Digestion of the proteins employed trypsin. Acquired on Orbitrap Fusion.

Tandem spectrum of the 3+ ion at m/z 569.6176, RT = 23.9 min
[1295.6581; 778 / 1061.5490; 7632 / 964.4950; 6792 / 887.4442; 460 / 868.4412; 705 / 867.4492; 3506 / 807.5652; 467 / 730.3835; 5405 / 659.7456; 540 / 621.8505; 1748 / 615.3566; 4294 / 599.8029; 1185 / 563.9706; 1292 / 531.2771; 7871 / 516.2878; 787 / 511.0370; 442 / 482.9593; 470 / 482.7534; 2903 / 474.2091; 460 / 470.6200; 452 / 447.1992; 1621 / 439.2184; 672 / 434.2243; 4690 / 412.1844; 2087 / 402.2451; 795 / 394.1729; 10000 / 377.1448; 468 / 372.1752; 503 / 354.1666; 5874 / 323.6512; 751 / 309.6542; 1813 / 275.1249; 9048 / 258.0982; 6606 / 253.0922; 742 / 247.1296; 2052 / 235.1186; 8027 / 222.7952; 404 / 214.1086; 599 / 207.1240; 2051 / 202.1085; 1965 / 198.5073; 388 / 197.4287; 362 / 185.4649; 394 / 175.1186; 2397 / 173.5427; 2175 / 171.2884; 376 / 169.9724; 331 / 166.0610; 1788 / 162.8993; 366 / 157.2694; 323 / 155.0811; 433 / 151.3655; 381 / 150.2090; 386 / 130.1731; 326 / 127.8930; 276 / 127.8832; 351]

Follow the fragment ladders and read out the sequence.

The 3+ precursor ion, m/z 569.6176, has neutral mass 1705.831 Da.

y series read C-terminus first; origin at water plus a proton (19.018):
y1 175.1186: +156.1008 = R
y 402.2451: +227.1265 = a gap consistent with A + R, or L/I + N, or Q + V
y 516.2878: +114.0427 = N
y 615.3566: +99.0688 = V
y 730.3835: +115.0269 = D
y 867.4492: +137.0657 = H
y 964.4950: +97.0458 = P
y 1061.5490: +97.0540 = P
y 1295.6581: +234.1091 = a gap consistent with A + Y, or F + S, or H + P
Delta mass, final y ion to intact peptide (MH+): 411.18 = unidentified residues

b ions: N-terminus first, starting mass one proton (1.007):
b2 275.1249: +274.1176 = perhaps H + H
b3 412.1844: +137.0595 = H

These steps get as far as {274.1176}H{234.1091}PPHDVN{227.1265}R, leaving the gaps open.

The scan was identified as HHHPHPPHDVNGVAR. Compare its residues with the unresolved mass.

Gap 274.1176 -> HH (274.118)
Gap 234.1091 -> PH (234.112)
Gap 227.1265 -> GVA (227.127)
Calculated mass 1705.830 Da; observed 1705.831 Da.

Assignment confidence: very high
Fragment matches: b(3)-H2O+ at 394.1729 | b(2)+ at 275.1249 | internal HP at 235.1186 | y(10)++ at 531.2771 | y(10)+ at 1061.5490 | y(9)+ at 964.4950 | y(7)+ at 730.3835 | y(8)++ at 434.2243 | y(6)+ at 615.3566 | y(8)+ at 867.4492 | y(9)++ at 482.7534 | y(1)+ at 175.1186 | b(3)+ at 412.1844 | a(2)+ at 247.1296 | internal HP-CO at 207.1240 | internal PPHD at 447.1992 | y(11)++ at 599.8029 | y(4)+ at 402.2451 | y(5)+ at 516.2878 | y(12)+ at 1295.6581 | b(5)++ at 323.6512 | internal HD at 253.0922 | b(6)++ at 372.1752